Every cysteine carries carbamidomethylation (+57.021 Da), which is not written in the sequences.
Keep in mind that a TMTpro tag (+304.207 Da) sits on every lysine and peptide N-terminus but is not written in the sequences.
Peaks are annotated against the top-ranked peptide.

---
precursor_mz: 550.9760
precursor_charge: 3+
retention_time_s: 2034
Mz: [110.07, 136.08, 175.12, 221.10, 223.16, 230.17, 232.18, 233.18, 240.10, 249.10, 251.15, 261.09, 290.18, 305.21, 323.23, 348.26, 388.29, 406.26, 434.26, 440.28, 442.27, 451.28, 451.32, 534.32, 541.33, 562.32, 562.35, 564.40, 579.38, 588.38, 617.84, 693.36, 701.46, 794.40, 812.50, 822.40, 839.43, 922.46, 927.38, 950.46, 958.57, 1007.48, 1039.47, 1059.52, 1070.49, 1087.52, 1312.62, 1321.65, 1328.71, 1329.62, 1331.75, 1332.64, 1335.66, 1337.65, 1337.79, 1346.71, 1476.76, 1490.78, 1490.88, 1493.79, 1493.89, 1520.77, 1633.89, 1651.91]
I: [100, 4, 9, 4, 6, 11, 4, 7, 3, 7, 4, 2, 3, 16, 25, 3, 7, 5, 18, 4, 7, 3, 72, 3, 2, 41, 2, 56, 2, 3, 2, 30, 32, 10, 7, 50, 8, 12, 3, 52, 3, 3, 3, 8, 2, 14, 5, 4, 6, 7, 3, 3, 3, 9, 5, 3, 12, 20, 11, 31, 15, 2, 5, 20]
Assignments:
* 451.32 = y1 +K
* 564.40 = y2 +L
* 701.46 = y3 +H
* 958.57 = y5 +EQ
* 434.26 = b1 +E
* 562.32 = b2 +Q
* 693.36 = b3 +M
* 822.40 = b4 +E
* 950.46 = b5 +Q
* 1087.52 = b6 +H
* 812.50 = y4-NH3
* 1070.49 = b6-NH3
* 406.26 = a1
* 534.32 = a2
* 794.40 = a4
* 922.46 = a5
* 1059.52 = a6
* 223.16 = internal HL-CO
* 251.15 = internal HL
* 261.09 = internal ME
* 110.07 = imm H
* 305.21 = tag ion
Candidate peptides:
- EQMEQHLK, probability 99%
PTMs: only the fixed ones
Elemental formula: C59[13C]14H121N15[15N]4O21S
Theoretical neutral mass: 1649.9056 Da
Share of listed intensity explained: 65%
Backbone bonds with an ion: 7 of 7

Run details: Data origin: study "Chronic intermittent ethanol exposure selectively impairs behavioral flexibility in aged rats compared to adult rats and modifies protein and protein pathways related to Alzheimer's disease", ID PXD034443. The sample was sourced from Rattus norvegicus. Conditions of this sample: material: hippocampus; time: aged (70 weeks old at start); tmt mix: ethanol gavage and water gavage rats; fraction: 21. Digestion was done with trypsin. Instrument used: Q Exactive HF.